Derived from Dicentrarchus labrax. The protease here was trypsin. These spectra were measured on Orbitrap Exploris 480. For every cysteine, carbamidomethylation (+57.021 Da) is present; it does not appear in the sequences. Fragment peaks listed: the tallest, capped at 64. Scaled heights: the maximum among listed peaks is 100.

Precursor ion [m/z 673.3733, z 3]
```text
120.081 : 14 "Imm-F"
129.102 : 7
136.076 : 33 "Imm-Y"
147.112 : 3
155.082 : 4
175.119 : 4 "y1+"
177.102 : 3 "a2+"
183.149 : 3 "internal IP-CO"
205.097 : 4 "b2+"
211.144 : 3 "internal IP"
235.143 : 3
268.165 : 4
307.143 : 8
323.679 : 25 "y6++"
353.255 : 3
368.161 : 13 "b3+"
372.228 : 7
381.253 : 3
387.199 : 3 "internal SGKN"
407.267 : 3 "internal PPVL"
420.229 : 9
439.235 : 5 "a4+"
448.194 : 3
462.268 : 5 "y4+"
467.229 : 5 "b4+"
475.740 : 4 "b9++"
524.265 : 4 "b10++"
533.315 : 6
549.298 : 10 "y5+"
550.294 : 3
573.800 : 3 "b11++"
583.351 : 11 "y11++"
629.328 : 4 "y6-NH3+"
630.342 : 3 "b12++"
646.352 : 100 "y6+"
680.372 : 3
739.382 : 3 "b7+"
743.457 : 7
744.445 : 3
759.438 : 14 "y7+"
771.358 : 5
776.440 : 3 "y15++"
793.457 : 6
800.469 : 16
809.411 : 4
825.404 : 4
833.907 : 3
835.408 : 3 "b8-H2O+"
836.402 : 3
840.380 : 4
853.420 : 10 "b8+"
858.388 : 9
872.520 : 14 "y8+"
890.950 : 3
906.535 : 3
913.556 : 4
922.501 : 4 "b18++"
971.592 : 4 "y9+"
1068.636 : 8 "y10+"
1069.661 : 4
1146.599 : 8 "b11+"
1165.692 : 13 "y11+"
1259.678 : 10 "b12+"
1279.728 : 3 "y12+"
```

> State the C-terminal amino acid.
Residue: arginine (R).

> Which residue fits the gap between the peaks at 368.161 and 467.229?
The gap amounts to 99.068; the matching residue is valine (V) at residue mass 99.068.

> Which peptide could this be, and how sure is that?
  FGYVSGKNPPVLIPSSVTR, very high

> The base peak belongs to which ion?
The ion observed at m/z 646.352 is y6+. It represents the last 6 residues (PSSVTR), charge 1+.

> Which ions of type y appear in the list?
y1, y4, y5, y6, y7, y8, y9, y10, y11, y12 and y15.

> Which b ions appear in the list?
b2, b3, b4, b7, b8, b9, b10, b11, b12 and b18.